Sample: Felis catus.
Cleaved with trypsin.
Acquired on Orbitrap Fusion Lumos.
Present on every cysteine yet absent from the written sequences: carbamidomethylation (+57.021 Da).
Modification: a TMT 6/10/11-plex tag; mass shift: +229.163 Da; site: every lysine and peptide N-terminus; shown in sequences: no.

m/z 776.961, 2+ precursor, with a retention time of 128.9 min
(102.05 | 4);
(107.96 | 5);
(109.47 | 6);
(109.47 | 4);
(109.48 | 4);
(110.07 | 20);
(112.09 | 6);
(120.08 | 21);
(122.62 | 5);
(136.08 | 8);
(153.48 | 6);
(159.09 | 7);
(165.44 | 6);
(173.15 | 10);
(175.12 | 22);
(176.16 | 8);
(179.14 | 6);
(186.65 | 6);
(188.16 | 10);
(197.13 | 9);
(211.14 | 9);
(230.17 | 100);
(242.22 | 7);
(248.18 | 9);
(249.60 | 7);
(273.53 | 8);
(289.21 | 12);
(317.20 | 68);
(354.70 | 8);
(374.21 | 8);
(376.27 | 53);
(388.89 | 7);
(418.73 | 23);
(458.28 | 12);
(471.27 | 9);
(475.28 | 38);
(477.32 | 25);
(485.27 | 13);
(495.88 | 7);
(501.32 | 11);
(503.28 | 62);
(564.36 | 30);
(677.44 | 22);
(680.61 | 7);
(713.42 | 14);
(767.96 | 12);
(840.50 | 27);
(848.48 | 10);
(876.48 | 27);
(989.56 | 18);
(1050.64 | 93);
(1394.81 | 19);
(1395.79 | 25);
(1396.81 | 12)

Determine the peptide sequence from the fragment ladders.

The precursor is at m/z 776.961, its charge is 2+, and its neutral mass is 1551.907 Da.

The y-ion series, read from the C-terminus, with a start of 19.018 (water plus a proton):
y1 376.27: +357.25 = K(+229.16)
y2 477.32: +101.05 = T
y3 564.36: +87.04 = S
y4 677.44: +113.08 = L/I
y5 840.50: +163.06 = Y
y7 1050.64: +210.14 = a gap that could be L/I + P
End of the y ladder to MH+: 502.27 = a gap that could be C(+57.02) + L/I, or S + W, after taking off the terminal +229.16

Start at 1.007 (a proton) and follow the b series from the N-terminus:
b1 317.20: +316.19 = S with the terminal +229.16
b2 503.28: +186.08 = W
b4 713.42: +210.14 = a gap that could be L/I + P
b5 876.48: +163.06 = Y
b6 989.56: +113.08 = L/I
End of the b ladder to MH+ - H2O: 545.34 = an open gap

What the steps support is SW(210.14 Da)YLSTK; they leave the rest open. L stands for leucine or isoleucine, which have the same mass.

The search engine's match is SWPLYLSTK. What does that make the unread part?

210.14 Da is PL, whose residues add up to 210.137.
Calculated mass 1551.907 Da; observed 1551.907 Da.

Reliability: 99%
Fragment ions: 136.08 is immonium Y; 159.09 is immonium W; 211.14 is int. PL; 230.17 is whole tag; 289.21 is a1; 317.20 is b1; 374.21 is int. PLY; 376.27 is y1; 475.28 is a2; 477.32 is y2; 485.27 is b2-H2O; 503.28 is b2; 564.36 is y3; 677.44 is y4; 713.42 is b4; 840.50 is y5; 848.48 is a5; 876.48 is b5; 989.56 is b6; 1050.64 is y7